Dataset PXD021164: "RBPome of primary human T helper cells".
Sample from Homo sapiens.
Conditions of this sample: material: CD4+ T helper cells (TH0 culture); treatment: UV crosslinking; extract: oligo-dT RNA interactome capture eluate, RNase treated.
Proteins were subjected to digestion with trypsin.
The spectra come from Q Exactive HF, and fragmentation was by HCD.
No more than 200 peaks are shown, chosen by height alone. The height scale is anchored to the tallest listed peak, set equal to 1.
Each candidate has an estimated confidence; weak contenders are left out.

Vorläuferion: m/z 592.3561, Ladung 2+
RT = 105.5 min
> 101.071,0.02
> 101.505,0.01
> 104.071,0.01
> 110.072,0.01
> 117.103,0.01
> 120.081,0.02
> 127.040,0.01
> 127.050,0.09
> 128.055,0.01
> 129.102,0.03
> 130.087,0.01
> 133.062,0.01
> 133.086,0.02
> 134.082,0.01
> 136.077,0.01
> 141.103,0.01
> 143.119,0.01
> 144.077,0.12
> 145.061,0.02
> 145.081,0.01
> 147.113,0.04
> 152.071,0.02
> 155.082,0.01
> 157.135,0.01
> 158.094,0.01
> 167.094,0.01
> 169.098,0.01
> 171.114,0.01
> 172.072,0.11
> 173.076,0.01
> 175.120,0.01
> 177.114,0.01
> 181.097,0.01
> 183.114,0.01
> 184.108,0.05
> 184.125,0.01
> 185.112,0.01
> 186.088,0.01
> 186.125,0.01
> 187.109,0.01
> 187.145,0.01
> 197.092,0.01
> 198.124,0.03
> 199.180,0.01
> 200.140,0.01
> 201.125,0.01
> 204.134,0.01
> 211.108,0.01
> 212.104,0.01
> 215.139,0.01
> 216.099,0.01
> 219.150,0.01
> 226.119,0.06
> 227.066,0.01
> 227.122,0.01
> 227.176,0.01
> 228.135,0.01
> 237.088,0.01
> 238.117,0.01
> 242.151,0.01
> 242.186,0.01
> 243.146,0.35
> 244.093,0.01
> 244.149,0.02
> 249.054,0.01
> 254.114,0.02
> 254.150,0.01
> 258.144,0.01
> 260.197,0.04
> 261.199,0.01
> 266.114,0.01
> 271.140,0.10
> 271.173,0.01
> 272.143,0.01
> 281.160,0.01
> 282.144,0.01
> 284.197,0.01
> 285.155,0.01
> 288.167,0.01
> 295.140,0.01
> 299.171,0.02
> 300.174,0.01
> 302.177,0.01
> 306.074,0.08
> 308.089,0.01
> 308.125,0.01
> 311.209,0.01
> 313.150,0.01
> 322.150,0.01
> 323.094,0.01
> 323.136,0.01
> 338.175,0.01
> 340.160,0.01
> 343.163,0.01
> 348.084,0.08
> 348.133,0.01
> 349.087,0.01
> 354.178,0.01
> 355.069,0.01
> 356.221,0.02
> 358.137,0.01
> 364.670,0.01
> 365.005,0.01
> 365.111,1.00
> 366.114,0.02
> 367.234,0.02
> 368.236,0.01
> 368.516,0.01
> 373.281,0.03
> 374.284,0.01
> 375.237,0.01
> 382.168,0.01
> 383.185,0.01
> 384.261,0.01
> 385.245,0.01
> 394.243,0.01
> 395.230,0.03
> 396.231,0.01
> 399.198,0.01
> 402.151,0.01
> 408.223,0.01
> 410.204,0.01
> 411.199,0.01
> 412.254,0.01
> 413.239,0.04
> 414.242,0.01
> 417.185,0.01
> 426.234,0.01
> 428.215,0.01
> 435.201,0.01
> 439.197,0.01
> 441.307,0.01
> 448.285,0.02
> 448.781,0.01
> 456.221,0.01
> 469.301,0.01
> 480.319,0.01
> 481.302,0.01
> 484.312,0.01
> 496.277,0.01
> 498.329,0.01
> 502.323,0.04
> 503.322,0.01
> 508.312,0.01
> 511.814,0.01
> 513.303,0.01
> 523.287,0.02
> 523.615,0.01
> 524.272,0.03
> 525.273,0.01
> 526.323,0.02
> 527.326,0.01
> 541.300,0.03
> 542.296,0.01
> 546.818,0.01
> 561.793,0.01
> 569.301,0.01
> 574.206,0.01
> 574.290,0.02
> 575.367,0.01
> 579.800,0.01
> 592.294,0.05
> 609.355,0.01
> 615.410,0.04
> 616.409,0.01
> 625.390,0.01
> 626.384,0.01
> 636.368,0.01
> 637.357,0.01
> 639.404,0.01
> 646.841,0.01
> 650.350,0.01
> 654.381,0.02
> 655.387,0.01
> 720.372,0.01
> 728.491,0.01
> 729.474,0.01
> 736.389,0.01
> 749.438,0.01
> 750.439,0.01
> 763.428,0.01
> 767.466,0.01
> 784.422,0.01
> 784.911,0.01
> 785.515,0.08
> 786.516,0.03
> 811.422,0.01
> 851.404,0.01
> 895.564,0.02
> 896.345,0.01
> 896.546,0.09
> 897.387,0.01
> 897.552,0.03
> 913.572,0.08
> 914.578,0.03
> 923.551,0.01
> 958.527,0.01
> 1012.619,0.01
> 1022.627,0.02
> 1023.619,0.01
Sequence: [+57.0215]-NVQGIIEILK
Est. probability: 90%
PTMs: carbamidomethylation on the N-terminus
Calculated mass: 1182.6972 Da
Precursor error: +0.4 ppm
Matched intensity: 40%
Protein match: Leucine-rich PPR motif-containing protein, mitochondrial (LRPPRC, P42704)
Location: 454-463
Organism: Homo sapiens
Fragment annotation: imm Q 101.071 | y1-H2O 129.102 | y1-NH3 130.087 | a1 144.077 | a1+i 145.081 | y1 147.113 | b1 172.072 | b1+i 173.076 | y2-H2O 242.186 | a2 243.146 | a2+i 244.149 | b2-NH3 254.114 | y2 260.197 | y2+i 261.199 | b2 271.140 | b2+i 272.143 | int(GII) 284.197 | int(VQG) 285.155 | int(QGI) 299.171 | int(QGI)+i 300.174 | int(IIE) 356.221 | y3 373.281 | y3+i 374.284 | b3 399.198 | int(QGII) 412.254 | int(GIIE) 413.239 | int(GIIE)+i 414.242 | b4-NH3 439.197 | y8-H2O^2 448.285 | y8-NH3^2 448.781 | b4 456.221 | int(IIEI) 469.301 | y4-H2O 484.312 | y4 502.323 | b5 569.301 | y5 615.410 | y5+i 616.409 | y6 728.491 | y7 785.515 | y7+i 786.516 | y8-H2O 895.564 | y8-NH3 896.546 | y8-NH3+i 897.552 | y8 913.572 | y8+i 914.578